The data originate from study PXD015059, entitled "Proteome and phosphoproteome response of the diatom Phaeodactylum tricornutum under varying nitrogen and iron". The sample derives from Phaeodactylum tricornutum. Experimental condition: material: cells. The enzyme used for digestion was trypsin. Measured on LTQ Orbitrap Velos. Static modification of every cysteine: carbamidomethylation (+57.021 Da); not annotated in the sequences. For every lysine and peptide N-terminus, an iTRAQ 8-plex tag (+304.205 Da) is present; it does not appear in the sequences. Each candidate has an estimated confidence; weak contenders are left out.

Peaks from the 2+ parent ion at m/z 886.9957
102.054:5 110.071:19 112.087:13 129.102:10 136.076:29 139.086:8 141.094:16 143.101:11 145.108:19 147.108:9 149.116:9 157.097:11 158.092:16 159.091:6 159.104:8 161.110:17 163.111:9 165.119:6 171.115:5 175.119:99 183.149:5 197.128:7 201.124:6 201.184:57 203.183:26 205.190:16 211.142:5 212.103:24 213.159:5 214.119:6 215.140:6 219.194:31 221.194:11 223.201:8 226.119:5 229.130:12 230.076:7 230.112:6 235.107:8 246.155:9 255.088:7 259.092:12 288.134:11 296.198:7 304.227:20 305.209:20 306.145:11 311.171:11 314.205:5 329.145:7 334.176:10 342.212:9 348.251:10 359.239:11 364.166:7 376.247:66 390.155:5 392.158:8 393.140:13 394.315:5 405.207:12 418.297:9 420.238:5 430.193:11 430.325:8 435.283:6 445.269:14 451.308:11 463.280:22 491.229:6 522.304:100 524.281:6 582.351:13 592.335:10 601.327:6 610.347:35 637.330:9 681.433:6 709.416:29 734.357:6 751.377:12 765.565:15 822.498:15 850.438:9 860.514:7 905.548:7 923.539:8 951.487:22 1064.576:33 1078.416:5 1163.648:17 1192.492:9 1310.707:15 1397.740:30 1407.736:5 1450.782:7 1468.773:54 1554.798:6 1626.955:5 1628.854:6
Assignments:
175.119: y1 +R
246.155: y2 +A
359.239: y3 +L
522.304: y4 +Y
637.330: y5 +D
751.377: y6 +N
850.438: y7 +V
951.487: y8 +T
1064.576: y9 +I
1163.648: y10 +V
1310.707: y11 +F
1397.740: y12 +S
376.247: b1 +A
463.280: b2 +S
610.347: b3 +F
709.416: b4 +V
822.498: b5 +I
923.539: b6 +T
158.092: y1-17
229.130: y2-17
342.212: y3-17
524.281: y9-17^2+
445.269: b2-18
592.335: b3-18
905.548: b6-18
348.251: a1
435.283: a2
582.351: a3
197.128: IT-18 internal
201.124: TV internal
213.159: VI internal
214.119: VN internal
215.140: IT internal
230.076: ND internal
235.107: SF internal
296.198: VIT-18 internal
314.205: VIT internal
329.145: VND internal
334.176: SFV internal
393.140: NDY internal
430.193: TVND internal
112.087: immonium R-17
136.076: immonium Y
305.209: tag ion
Peptide candidates:
#1 ASFVITVNDYLAR (0.99)
Modifications: only the fixed ones | Formula: C74[13C]7H129N20[15N]O23 | Precursor mass error: -0.4 ppm | Backbone bonds with an ion: 12 of 12 | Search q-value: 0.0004 | Neutral mass: 1771.977 Da | Residues whose order the peaks leave open: none